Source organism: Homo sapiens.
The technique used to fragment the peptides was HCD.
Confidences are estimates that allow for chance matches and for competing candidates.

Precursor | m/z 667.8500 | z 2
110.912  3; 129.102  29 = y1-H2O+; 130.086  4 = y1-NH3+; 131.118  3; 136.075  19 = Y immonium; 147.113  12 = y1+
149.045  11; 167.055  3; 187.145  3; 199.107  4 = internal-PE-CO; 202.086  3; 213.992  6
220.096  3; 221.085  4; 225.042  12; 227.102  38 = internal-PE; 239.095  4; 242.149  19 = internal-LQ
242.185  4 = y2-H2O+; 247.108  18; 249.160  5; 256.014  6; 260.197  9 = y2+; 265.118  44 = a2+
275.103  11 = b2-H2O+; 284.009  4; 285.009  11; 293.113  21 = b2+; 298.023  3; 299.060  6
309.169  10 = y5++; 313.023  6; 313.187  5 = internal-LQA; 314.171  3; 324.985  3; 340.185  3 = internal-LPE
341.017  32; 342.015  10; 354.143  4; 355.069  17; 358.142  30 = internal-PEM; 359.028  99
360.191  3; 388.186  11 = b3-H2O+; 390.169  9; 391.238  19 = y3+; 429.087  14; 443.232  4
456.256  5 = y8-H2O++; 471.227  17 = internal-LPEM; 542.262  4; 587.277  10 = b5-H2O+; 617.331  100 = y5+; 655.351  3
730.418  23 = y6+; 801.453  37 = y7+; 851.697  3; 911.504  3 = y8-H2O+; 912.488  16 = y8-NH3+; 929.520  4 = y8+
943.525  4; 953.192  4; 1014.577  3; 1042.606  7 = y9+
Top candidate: EYLQALPEMLK
How sure: probable, 90%
Modifications: none | Calculated monoisotopic mass: 1333.6952 Da | Matched intensity: 61% | Backbone bonds with an ion: 8 of 10 | Source protein: Glutathione S-transferase Mu 2 (GSTM2, P28161) | Precursor neutral mass: 1333.685 Da | Order not shown by the fragments: E1-Y2, P7-E8